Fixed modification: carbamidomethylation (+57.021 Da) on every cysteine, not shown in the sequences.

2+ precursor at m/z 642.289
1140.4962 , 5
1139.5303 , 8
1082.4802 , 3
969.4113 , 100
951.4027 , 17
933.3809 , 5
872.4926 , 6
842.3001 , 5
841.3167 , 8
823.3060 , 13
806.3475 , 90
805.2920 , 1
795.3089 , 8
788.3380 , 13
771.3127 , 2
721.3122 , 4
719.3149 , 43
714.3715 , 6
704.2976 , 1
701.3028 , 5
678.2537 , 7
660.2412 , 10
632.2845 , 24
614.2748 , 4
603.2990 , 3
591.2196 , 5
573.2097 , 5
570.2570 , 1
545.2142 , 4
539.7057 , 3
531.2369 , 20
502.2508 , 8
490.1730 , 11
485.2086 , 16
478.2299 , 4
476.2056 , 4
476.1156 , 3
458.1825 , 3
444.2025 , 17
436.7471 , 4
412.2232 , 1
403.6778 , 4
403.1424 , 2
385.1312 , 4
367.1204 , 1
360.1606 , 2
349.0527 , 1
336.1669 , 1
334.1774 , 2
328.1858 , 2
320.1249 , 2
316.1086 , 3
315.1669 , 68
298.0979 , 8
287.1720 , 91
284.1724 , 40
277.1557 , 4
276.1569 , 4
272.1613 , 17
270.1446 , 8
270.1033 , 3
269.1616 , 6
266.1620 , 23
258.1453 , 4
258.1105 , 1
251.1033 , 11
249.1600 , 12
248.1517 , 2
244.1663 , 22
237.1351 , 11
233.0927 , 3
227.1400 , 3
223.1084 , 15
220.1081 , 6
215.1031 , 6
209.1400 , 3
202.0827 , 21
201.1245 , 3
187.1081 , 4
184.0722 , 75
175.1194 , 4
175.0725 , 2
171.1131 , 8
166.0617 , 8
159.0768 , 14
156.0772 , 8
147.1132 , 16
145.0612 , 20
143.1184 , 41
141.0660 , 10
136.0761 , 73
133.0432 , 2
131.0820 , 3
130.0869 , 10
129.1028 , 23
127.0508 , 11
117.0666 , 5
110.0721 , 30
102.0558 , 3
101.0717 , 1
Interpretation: [+43.0058]-TGIYSSTSCHK - 99%
Calculated mass: 1282.5612 Da
Share of listed intensity explained: 76%
Residues the ladder does not order: none
Assignments:
m/z 969.41: y8
m/z 287.17: a3
m/z 806.35: y7
m/z 184.07: b2-H2O
m/z 136.08: imm(Y)
m/z 315.17: b3
m/z 719.31: y6
m/z 143.12: int. GI-CO
m/z 284.17: y2
m/z 110.07: imm(H)
m/z 632.28: y5
m/z 129.10: y1-H2O
m/z 266.16: y2-H2O
m/z 202.08: b2
m/z 531.24: y4
m/z 145.06: b1
m/z 444.20: y3
m/z 951.40: y8-H2O
m/z 485.21: y8++
m/z 147.11: y1
m/z 223.11: int. YS-CO
m/z 788.34: y7-H2O
m/z 249.16: int. IY-CO
m/z 251.10: int. YS
m/z 130.09: y1-NH3
m/z 171.11: int. GI
m/z 298.10: int. CH
m/z 117.07: a1
m/z 701.30: y6-H2O
m/z 403.68: y7++
m/z 476.21: y8-H2O++
m/z 478.23: b4
m/z 614.27: y5-H2O
m/z 277.16: int. IY
m/z 385.13: int. SCH
m/z 270.10: int. CH-CO
m/z 233.09: int. YS-H2O
m/z 360.16: y6++
m/z 175.07: int. SS
m/z 334.18: int. GIY
m/z 133.04: imm(C(cam))
m/z 570.26: y10++
m/z 367.12: int. SCH-H2O

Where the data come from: Organism(s): Homo sapiens. Experimental condition: material: lung tissue; clinical group: adjacent non-tumor lung; method: label-free LC-MS/MS, Q Exactive, basic reversed-phase fractionation; fraction: bRPLC fraction 02. Protein digestion was performed with trypsin. These are HCD spectra.